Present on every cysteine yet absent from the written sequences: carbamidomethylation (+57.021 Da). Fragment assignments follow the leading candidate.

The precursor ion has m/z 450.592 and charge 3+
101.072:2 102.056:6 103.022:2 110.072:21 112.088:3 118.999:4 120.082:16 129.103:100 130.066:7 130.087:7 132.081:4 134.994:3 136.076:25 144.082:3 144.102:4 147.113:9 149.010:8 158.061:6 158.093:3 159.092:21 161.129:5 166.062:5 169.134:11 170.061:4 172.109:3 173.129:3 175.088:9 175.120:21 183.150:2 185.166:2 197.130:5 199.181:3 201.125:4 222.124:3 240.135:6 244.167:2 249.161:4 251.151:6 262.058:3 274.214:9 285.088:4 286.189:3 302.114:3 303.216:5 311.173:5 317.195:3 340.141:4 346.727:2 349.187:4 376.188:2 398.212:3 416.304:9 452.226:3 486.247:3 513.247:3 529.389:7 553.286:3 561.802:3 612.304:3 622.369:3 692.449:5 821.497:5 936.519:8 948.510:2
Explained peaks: 102.056 (imm E), 112.088 (imm R-NH3), 136.076 (imm Y), 158.093 (y1-NH3), 159.092 (imm W), 175.120 (y1), 286.189 (y2-NH3), 303.216 (y2), 346.727 (y5++), 416.304 (y3), 529.389 (y4), 553.286 (y8-NH3++), 561.802 (y8++), 692.449 (y5), 821.497 (y6), 936.519 (y7)
Likeliest peptide: VKWDEYLLKR, confident, 99%
PTMs: none
Chemical formula: C64H100N16O16
Matched intensity: 28%
Neutral mass: 1348.754 Da

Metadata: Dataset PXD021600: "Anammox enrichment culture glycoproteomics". Organisms in this study: Candidatus Kuenenia stuttgartensis and Candidatus Brocadia sapporoensis. The protease here was trypsin. Measured on Q Exactive (HCD).